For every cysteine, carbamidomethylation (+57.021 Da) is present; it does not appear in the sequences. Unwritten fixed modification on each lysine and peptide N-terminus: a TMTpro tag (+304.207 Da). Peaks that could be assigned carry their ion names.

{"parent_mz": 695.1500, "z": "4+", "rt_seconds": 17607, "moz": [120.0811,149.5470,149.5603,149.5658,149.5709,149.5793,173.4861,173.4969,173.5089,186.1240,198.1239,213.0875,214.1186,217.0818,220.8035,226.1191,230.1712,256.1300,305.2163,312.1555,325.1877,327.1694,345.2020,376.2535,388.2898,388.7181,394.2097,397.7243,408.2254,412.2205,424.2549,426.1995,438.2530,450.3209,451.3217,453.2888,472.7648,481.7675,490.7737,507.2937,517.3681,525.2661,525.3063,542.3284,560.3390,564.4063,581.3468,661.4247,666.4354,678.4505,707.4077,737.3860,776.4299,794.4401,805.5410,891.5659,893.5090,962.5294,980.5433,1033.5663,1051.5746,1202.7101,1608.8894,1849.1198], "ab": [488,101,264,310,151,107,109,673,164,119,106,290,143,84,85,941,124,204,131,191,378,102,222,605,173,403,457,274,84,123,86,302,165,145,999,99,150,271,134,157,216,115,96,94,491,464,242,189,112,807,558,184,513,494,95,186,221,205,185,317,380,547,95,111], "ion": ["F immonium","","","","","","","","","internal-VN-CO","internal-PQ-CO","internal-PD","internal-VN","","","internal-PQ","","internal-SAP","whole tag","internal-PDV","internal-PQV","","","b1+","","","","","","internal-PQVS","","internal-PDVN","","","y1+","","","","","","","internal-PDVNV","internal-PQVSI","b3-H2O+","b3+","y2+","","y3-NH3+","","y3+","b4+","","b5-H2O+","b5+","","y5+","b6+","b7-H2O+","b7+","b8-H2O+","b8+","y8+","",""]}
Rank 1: APSFSVSAPQVSIPDVNVNLK (99%)
Modifications: only the fixed ones | Molecular formula: C113[13C]14H207N27[15N]4O37 | Monoisotopic mass: 2776.5620 Da | Explained intensity: 64% | Bond coverage: 12 of 20 | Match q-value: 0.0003 | Protein: AHNAK nucleoprotein (Ahnak, E9Q616) | Residues: 4964-4984 | Organism: Mus musculus | Order not shown by the fragments: P2-S3, P9-I13, P14-V16, N17-V18

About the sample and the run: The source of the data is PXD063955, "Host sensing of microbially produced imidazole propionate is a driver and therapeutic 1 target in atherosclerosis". The material is from Mus musculus. Cells lysed in 2% SDS/TCEP buffer with protease and phosphatase inhibitors, boiled, clarified; protein digested and analysed by LC-MS/MS on an Orbitrap Fusion, likely isobaric-labelled multiplexes with peptide fractions. Protease used: trypsin. Fragmentation by HCD; spectra measured on Orbitrap Fusion.